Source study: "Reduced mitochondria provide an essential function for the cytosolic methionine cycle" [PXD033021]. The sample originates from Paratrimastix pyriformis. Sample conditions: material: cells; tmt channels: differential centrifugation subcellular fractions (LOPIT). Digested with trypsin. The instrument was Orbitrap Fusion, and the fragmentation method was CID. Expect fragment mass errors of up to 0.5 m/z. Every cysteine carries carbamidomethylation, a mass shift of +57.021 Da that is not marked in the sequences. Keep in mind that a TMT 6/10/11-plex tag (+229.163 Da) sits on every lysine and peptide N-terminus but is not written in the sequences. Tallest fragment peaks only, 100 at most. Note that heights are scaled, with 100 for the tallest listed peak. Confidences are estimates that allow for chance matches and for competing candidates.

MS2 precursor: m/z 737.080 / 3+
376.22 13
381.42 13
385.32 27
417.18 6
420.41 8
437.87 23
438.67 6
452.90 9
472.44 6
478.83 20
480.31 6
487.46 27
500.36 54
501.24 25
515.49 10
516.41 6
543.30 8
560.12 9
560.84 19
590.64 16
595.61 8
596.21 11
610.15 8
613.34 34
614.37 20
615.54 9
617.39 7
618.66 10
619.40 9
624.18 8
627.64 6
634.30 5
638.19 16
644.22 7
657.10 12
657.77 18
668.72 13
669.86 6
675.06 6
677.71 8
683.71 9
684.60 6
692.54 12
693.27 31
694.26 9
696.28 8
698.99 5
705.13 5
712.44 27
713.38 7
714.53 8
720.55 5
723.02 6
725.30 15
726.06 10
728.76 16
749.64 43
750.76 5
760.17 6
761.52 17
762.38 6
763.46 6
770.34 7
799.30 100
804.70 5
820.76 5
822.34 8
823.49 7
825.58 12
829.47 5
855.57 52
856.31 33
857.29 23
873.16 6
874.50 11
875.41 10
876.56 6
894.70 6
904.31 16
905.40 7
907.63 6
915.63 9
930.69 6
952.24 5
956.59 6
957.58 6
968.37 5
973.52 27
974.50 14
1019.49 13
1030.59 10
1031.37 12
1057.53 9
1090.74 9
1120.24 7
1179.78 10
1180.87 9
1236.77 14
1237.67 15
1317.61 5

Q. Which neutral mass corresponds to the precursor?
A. Neutral mass = 3 × (m/z − 1.00728) = 2208.218 Da.

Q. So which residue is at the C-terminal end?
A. R (arginine).

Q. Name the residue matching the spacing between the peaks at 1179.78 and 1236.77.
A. The gap amounts to 56.99; the matching residue is glycine (G) at residue mass 57.02.

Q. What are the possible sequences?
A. GGGAAAM[Oxidation]LVGPDAALVIDPLR (confident)

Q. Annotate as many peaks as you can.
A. 385.32 (y3); 500.36 (y4); 613.34 (y5); 712.44 (y6); 825.58 (y7); 1179.78 (y11); 590.64 (y11^2); 1236.77 (y12); 668.72 (y13^2); 472.44 (b4); 543.30 (b5); 761.52 (b7); 874.50 (b8); 973.52 (b9); 1030.59 (b10); 693.27 (b14^2); 749.64 (b15^2); 799.30 (b16^2); 855.57 (b17^2); 713.38 (y6 13C); 762.38 (b7 13C); 974.50 (b9 13C); 1180.87 (y11 13C)

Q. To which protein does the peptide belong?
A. Narbonolide/10-deoxymethynolide synthase PikA1 (PAPYR_8948, A0ABQ8U9J5), residues 6858 to 6878.